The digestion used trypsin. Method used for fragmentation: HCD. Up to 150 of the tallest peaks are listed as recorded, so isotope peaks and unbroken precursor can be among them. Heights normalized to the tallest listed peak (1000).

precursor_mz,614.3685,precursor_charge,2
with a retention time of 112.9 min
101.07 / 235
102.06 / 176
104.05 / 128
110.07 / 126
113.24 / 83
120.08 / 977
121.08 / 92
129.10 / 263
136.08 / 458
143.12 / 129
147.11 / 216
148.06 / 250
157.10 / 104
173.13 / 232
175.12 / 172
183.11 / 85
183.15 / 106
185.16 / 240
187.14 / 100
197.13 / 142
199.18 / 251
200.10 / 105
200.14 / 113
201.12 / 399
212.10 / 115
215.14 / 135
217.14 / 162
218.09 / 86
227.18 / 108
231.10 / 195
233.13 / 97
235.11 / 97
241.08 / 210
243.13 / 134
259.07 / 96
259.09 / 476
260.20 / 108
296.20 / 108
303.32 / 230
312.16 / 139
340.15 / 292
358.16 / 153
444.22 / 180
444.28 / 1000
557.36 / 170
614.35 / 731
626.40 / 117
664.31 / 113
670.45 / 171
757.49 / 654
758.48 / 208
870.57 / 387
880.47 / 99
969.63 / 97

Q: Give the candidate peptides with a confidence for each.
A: EEVLSLLPSLK (confidence 0.90)

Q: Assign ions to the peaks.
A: 444.28: y4; 757.49: y7; 259.09: b2; 870.57: y8; 340.15: b3-H2O; 129.10: y1-H2O; 147.11: y1; 241.08: b2-H2O; 231.10: a2; 102.06: a1; 670.45: y6; 557.36: y5; 358.16: b3; 260.20: y2; 969.63: y9

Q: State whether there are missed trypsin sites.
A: No missed sites.